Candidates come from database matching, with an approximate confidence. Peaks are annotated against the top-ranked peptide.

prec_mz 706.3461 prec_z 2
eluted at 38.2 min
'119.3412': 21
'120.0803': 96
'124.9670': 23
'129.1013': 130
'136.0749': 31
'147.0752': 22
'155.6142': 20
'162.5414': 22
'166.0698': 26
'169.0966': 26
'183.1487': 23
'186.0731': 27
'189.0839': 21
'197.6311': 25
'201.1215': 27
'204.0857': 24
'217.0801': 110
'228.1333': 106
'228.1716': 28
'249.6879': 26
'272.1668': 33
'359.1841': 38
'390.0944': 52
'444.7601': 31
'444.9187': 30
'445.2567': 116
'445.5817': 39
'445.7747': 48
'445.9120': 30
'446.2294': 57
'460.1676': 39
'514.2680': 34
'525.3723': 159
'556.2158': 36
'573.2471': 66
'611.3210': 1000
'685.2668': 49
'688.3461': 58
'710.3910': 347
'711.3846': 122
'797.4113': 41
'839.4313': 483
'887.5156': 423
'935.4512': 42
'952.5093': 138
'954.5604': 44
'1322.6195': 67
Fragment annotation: y5 611.3210; y7 839.4313; y6 710.3910; y8 952.5093; b2 217.0801; NL internal 228.1333; b5 573.2471; b6-NH3 685.2668; b4 460.1676; b5-NH3 556.2158; y4 514.2680; y2 272.1668; a2 189.0839
Putative peptide: TDENLEVPQNPR
Reliability: 99%
Not ruled out: none close
Modifications: none
Monoisotopic mass: 1410.6739 Da
Precursor mass error: +2.6 ppm
Cleavages seen: 7 of 11
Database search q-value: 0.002
Taxon: Caenorhabditis elegans
Observed mass: 1410.678 Da
Residues whose order the peaks leave open: T1-D2, E3-N4, Q9-N10, P11-R12

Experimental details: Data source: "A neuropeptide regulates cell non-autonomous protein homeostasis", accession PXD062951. Sample from Caenorhabditis elegans. Measurement was carried out with no protease digestion. Data acquired on Q Exactive.